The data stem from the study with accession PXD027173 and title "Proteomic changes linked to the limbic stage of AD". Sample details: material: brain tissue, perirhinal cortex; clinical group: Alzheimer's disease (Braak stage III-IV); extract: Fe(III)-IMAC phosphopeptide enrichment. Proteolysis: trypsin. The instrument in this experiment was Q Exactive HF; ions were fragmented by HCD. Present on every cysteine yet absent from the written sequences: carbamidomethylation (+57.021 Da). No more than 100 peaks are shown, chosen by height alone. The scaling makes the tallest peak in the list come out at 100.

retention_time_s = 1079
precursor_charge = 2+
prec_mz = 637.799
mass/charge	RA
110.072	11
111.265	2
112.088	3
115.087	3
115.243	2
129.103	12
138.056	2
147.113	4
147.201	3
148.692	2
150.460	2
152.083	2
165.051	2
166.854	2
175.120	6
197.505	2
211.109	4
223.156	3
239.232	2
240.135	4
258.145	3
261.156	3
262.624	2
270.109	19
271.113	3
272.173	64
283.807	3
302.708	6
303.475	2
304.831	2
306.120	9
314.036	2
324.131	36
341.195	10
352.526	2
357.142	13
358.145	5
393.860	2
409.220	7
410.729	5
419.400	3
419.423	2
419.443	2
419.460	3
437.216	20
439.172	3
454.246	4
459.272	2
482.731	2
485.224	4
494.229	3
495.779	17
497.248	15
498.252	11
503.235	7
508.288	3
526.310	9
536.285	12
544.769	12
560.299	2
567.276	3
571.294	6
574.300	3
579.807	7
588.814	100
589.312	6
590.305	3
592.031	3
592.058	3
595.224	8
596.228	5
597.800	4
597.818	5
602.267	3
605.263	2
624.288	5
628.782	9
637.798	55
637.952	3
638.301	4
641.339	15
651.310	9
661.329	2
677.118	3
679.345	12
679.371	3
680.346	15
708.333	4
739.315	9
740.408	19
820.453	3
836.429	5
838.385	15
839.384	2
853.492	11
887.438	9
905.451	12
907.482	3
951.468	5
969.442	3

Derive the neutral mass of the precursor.
Using (m/z − 1.00728) × 2, the mass is 1273.583 Da.

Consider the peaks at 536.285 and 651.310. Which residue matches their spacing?
A residue mass of 115.027, that of aspartate (D), matches the observed gap of 115.025.

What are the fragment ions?
precursor-H3PO4 2+ (588.814) | y2 (272.173) | precursor 2+ (637.798) | b3 (324.131) | b4 (437.216) | y7-H3PO4 (740.408) | y9-H3PO4 2+ (495.779) | y7 (838.385) | y6-H3PO4 (641.339) | y9 2+ (544.769) | b9-H3PO4 (905.451) | b5 (536.285) | y8-H3PO4 (853.492) | imm(H) (110.072) | y3-H3PO4 (341.195) | b3-H2O (306.120) | y6 (739.315) | y5-H3PO4 (526.310) | b6 (651.310) | a4 (409.220) | precursor-H3PO4 2+ iso1 (589.312) | y1 (175.120) | b8 (836.429) | y8 (951.468) | y5 (624.288) | precursor 2+ iso1 (638.301) | b7 (708.333) | y3 (439.172) | imm(R-NH3) (112.088) | a5 (508.288) | y10-H3PO4 2+ (560.299) | y7 iso1 (839.384)

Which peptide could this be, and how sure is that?
GEHLVDGKS[Phospho]PR 0.99

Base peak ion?
Ion precursor-H3PO4 2+ is the peak at m/z 588.814: the whole peptide after loss of phosphoric acid.

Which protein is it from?
Ras-specific guanine nucleotide-releasing factor 2 (RASGRF2, O14827), residues 710 to 720.

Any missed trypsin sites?
Yes: after K8 (1 in all).